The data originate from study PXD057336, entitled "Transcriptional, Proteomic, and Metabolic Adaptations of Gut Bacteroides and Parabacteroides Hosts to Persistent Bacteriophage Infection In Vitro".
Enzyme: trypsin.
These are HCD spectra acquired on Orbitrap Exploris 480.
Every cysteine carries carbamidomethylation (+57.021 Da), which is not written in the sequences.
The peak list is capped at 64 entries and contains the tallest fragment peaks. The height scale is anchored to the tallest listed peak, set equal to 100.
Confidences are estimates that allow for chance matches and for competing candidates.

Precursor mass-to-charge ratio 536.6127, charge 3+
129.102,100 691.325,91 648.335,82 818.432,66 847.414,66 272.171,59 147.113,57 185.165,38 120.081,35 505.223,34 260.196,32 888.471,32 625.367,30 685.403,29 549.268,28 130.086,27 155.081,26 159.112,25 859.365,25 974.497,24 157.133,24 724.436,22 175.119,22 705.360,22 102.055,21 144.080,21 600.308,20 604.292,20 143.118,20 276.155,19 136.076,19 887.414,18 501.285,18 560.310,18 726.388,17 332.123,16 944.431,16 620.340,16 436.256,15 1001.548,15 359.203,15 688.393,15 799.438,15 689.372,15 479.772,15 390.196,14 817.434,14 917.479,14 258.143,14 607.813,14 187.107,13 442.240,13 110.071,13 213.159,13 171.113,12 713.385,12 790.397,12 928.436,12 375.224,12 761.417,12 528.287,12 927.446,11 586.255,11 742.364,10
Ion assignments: y1 147.113, y2 276.155, y3 390.196, y4 505.223, y5 604.292, y6 691.325, y7 790.397, y8 847.414, b5 549.268, b6 648.335, b7 761.417, b8 818.432, y1-H2O 129.102, y1-NH3 130.086, y2-H2O 258.143, b3-H2O++ 120.081, a6 620.340, immonium E 102.055, immonium Y 136.076
Match: KAGYEVIGVSVDNEK (confidence 99%)
Chemical formula: C70H114N18O25
Error: -2.5 ppm
Matched intensity: 46%
Bond coverage: 10 of 14
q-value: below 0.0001
Precursor neutral mass: 1606.816 Da
Residues the ladder does not order: K1-E5
Probably mixed in: GRLDGTLSQDGELNPDKVAR [z=4] - y1 175.119, b4 442.240, b6 600.308, y6 685.403, y7 799.438